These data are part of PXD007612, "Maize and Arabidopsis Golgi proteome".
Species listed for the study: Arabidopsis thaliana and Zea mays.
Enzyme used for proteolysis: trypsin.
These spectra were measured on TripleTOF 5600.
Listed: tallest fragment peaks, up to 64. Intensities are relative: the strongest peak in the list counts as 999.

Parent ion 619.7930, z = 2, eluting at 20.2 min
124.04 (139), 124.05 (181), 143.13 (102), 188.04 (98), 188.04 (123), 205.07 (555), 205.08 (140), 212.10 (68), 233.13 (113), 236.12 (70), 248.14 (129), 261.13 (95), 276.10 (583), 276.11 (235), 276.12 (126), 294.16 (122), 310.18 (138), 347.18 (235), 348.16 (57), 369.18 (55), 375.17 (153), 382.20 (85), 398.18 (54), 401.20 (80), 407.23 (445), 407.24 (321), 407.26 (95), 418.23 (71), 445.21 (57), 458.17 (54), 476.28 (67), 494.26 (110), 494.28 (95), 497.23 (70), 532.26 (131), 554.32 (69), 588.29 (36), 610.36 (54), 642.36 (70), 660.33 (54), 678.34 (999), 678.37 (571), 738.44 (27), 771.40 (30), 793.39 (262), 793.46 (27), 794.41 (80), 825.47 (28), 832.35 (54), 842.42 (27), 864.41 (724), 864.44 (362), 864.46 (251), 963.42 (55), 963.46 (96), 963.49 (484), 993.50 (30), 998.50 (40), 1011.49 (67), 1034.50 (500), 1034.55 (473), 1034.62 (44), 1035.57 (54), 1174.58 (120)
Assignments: 310.18 is y2+ +YK, 407.23 is y3+ +P, 494.26 is y4+ +S, 678.34 is y6+ +PS, 793.39 is y7+ +D, 864.41 is y8+ +A, 963.49 is y9+ +V, 1034.50 is y10+ +A, 205.07 is b2+ +GM[+15.9949], 276.10 is b3+ +A, 375.17 is b4+ +V, 832.35 is b9+, 660.33 is y6-H2O+, 212.10 is b3-CH4SO+, 497.23 is b6-CH4SO+, 347.18 is a4+, 348.16 is internal-SPY, 369.18 is internal-PSSP
Rank 1: GM[+15.9949]AVADPSSPYK
Estimated probability: 0.99
Alternatives: none in contention
Formula: C53H83N13O19S | Precursor error: +5.3 ppm | Precursor neutral mass: 1237.571 Da